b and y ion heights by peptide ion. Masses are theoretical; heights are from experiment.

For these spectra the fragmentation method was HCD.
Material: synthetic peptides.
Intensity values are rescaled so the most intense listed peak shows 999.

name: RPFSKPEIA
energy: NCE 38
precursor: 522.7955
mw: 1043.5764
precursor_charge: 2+
mass_to_charge: [203.139, 254.161, 357.208, 401.230, 421.730, 429.234, 478.272, 488.262, 616.357, 842.452]
i: [220, 80, 190, 180, 340, 100, 150, 380, 999, 529]
annotation: ["y2", "b2", "b6^2+", "b3", "b7^2+", "y4", "b8^2+", "b4", "b5", "b7"]

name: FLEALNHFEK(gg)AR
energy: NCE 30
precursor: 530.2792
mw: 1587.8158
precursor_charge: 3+
mass_to_charge: [175.119, 246.156, 261.160, 390.202, 451.236, 488.294, 508.257, 564.799, 600.318, 617.337, 664.839, 721.381, 764.405, 901.464, 1015.507]
i: [40, 10, 170, 20, 110, 50, 130, 100, 340, 80, 999, 330, 150, 80, 50]
annotation: ["y1", "y2", "b2", "b3", "y6^2+", "y3", "y7^2+", "y8^2+", "y9^2+", "y4", "y10^2+", "y11^2+", "y5", "y6", "y7"]

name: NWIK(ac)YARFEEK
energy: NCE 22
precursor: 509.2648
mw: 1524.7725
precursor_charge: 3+
mass_to_charge: [147.113, 276.155, 301.130, 390.206, 414.214, 471.738, 556.790, 613.332, 625.819, 706.372]
i: [10, 30, 130, 10, 30, 40, 250, 999, 10, 80]
annotation: ["y1", "y2", "b2", "y6^2+", "b3", "y7^2+", "y8^2+", "y9^2+", "b9^2+", "y10^2+"]

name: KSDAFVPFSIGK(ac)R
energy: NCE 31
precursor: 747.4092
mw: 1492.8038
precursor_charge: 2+
mass_to_charge: [175.119, 216.134, 331.161, 402.198, 402.246, 423.745, 515.330, 549.267, 602.362, 648.335, 749.430, 846.483, 945.552, 1092.620, 1163.657, 1278.684, 1365.716]
i: [20, 20, 40, 30, 20, 10, 20, 70, 30, 170, 30, 999, 180, 140, 80, 70, 130]
annotation: ["y1", "b2", "b3", "b4", "y3", "y7^2+", "y4", "b5", "y5", "b6", "y6", "y7", "y8", "y9", "y10", "y11", "y12"]

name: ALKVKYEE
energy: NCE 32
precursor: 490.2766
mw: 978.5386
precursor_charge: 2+
mass_to_charge: [148.060, 185.128, 277.103, 313.223, 352.229, 398.216, 412.292, 416.750, 440.166, 454.758, 540.387, 568.261, 667.330, 703.450, 795.425, 832.493, 908.509]
i: [280, 200, 40, 50, 10, 490, 170, 80, 150, 250, 30, 420, 669, 40, 999, 50, 40]
annotation: ["y1", "b2", "y2", "b3", "b6^2+", "y6^2+", "b4", "b7^2+", "y3", "y7^2+", "b5", "y4", "y5", "b6", "y6", "b7", "y7"]

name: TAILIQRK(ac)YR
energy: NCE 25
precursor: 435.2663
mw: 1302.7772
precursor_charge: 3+
mass_to_charge: [173.092, 286.176, 396.727, 453.269, 509.811, 566.353, 601.872]
i: [110, 20, 20, 120, 410, 999, 230]
annotation: ["b2", "b3", "y5^2+", "y6^2+", "y7^2+", "y8^2+", "y9^2+"]

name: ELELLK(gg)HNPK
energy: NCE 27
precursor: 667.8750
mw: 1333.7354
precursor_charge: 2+
mass_to_charge: [147.113, 243.134, 244.166, 358.208, 372.177, 425.748, 482.290, 485.261, 495.267, 546.812, 598.345, 603.354, 737.405, 840.483, 850.489, 963.573, 977.541, 1091.584, 1092.616]
i: [90, 380, 639, 450, 599, 70, 509, 240, 619, 889, 110, 400, 999, 190, 779, 579, 290, 529, 639]
annotation: ["y1", "b2", "y2", "y3", "b3", "y6^2+", "y7^2+", "b4", "y4", "y8^2+", "b5", "y9^2+", "y5", "b6", "y6", "y7", "b7", "b8", "y8"]

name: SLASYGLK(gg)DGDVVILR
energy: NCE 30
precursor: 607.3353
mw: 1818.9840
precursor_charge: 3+
mass_to_charge: [175.119, 201.123, 250.681, 272.160, 288.203, 359.193, 401.287, 500.355, 564.822, 599.424, 611.291, 621.364, 649.875, 692.361, 714.451, 731.407, 771.472, 774.923, 810.441, 886.499, 1128.637, 1221.575, 1241.721, 1298.743]
i: [190, 999, 20, 230, 260, 70, 480, 629, 420, 300, 30, 200, 430, 20, 150, 490, 450, 350, 739, 939, 330, 30, 40, 110]
annotation: ["y1", "b2", "y4^2+", "b3", "y2", "b4", "y3", "y4", "y9^2+", "y5", "b11^2+", "y10^2+", "y11^2+", "b7", "y6", "y12^2+", "y7", "y13^2+", "y14^2+", "y8", "y9", "b11", "y10", "y11"]